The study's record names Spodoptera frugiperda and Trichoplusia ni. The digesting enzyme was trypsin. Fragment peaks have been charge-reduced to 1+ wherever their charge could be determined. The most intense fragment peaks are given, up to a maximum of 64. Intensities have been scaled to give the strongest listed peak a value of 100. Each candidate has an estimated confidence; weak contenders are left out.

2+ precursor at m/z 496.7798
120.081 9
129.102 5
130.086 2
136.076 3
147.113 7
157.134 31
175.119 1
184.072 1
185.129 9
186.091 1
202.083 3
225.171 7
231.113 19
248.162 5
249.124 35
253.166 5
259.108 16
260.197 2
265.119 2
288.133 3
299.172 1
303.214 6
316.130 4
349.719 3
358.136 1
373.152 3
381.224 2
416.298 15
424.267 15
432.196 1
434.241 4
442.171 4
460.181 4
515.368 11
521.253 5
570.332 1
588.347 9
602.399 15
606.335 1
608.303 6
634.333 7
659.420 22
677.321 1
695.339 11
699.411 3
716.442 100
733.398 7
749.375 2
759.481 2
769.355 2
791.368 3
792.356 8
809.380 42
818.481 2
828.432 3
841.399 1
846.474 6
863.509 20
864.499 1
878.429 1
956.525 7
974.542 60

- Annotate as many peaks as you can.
  147.113 (y1 +K), 303.214 (y2 +R), 416.298 (y3 +L), 515.368 (y4 +V), 602.399 (y5 +S), 659.420 (y6 +G), 716.442 (y7 +G), 863.509 (y8 +F), 129.102 (y1-H2O), 130.086 (y1-NH3), 699.411 (y7-NH3), 349.719 (y7-H2O++), 259.108 (b2-H2O), 316.130 (b3-H2O), 373.152 (b4-H2O), 460.181 (b5-H2O), 828.432 (b8-H2O), 249.124 (a2), 184.072 (internal GGS-H2O), 202.083 (internal GGS), 120.081 (immonium F)

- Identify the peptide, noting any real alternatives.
  EFGGSVLRK [firm]

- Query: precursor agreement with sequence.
  Taking 496.7798 as the calculated m/z, the error equals 0.0 ppm.